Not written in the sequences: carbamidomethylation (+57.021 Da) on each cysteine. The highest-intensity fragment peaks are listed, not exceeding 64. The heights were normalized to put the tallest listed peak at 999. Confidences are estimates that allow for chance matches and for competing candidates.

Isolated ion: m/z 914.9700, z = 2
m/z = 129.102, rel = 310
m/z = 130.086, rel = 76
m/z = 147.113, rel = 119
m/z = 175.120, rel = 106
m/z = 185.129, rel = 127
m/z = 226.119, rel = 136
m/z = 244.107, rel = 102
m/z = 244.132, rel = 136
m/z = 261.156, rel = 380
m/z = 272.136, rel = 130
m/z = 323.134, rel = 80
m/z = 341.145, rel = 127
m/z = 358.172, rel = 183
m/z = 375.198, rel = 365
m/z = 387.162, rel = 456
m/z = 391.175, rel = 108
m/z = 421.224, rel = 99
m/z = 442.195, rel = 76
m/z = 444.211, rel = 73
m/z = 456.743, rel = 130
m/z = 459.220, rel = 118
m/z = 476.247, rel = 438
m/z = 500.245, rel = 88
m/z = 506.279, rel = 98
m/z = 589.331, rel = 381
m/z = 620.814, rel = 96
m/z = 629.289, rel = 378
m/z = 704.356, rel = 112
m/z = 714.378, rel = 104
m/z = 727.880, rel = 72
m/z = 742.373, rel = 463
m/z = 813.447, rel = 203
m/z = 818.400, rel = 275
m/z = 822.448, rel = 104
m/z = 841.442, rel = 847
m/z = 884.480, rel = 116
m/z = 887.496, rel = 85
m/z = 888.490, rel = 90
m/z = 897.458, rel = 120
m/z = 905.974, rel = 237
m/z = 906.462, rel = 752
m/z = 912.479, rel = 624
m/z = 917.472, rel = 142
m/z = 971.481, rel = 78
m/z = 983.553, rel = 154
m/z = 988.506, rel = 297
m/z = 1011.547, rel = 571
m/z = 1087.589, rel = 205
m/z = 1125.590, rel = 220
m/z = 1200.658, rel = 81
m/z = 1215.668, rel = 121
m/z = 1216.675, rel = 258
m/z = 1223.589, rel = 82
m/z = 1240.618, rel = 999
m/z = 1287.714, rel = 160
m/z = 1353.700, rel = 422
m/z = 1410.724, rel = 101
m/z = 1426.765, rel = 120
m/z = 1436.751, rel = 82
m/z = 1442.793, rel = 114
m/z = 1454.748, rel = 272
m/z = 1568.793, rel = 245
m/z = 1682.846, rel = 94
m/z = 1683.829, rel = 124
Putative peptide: RDDLEIVAVNDLTNNK
Confidence in the match: near certain
Modified residues: none
Chemical formula: C76H129N23O29
Calculated mass: 1827.9327 Da
Precursor error: -3.9 ppm
Intensity explained: 83%
Cleavages seen: 14 of 15
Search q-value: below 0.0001
Species: Frankia alni
Measured neutral mass: 1827.925 Da
Ion assignments:
147.113: y1
261.156: y2
375.198: y3
476.247: y4
589.331: y5
704.356: y6
818.400: y7
917.472: y8
988.506: y9
1200.658: y11
1442.793: y13
272.136: b2
387.162: b3
500.245: b4
629.289: b5
742.373: b6
841.442: b7
912.479: b8
456.743: b8 2+
1011.547: b9
506.279: b9 2+
1125.590: b10
1240.618: b11
620.814: b11 2+
1353.700: b12
1454.748: b13
727.880: b13 2+
1568.793: b14
1682.846: b15
129.102: y1-H2O
130.086: y1-NH3
244.132: y2-NH3
358.172: y3-NH3
459.220: y4-NH3
971.481: y9-NH3
1223.589: b11-NH3
1436.751: b13-H2O
714.378: a6
813.447: a7
884.480: a8
983.553: a9
905.974: precursor-H2O 2+
906.462: precursor-NH3 2+
444.211: internal NDLT

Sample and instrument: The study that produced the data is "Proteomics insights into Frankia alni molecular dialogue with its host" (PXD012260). The sample originates from Frankia alni ACN14a. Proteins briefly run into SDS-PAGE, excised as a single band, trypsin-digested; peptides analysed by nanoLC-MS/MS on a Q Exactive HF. Sample conditions: strain: ACN14a. The sample was digested using trypsin.